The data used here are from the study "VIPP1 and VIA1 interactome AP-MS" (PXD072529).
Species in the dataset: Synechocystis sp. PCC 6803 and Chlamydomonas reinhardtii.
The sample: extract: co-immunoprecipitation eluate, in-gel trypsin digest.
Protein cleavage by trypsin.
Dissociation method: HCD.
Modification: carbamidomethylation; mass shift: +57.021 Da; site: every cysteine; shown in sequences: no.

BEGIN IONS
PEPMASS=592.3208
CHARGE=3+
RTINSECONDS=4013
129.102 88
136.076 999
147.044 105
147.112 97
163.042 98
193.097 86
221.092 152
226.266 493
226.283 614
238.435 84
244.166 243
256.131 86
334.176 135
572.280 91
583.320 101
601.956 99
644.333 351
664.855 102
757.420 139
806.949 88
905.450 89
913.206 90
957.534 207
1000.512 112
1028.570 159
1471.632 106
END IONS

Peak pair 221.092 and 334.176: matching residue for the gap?
Measured gap 113.084 versus residue mass 113.084: a match to leucine or isoleucine (L/I).

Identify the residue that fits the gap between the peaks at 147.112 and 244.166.
The residue matching the gap of 97.054 is proline (P), residue mass 97.053.

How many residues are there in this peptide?
16 residues in total.

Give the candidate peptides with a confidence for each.
YGLIYHASLIGQSQPK
Match probability: 99%

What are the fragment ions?
y1-H2O: 129.102
imm. Y: 136.076
y1: 147.112
a2: 193.097
b2: 221.092
y2: 244.166
b3: 334.176
y11²⁺: 583.320
y6: 644.333
y12²⁺: 664.855
y7: 757.420
b8: 905.450
y9: 957.534
y10: 1028.570

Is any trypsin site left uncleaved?
No site was missed.

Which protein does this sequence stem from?
Nop domain-containing protein (CHLRE_10g441400v5, A0A2K3DAI9, Chlamydomonas reinhardtii), residues 337 to 352.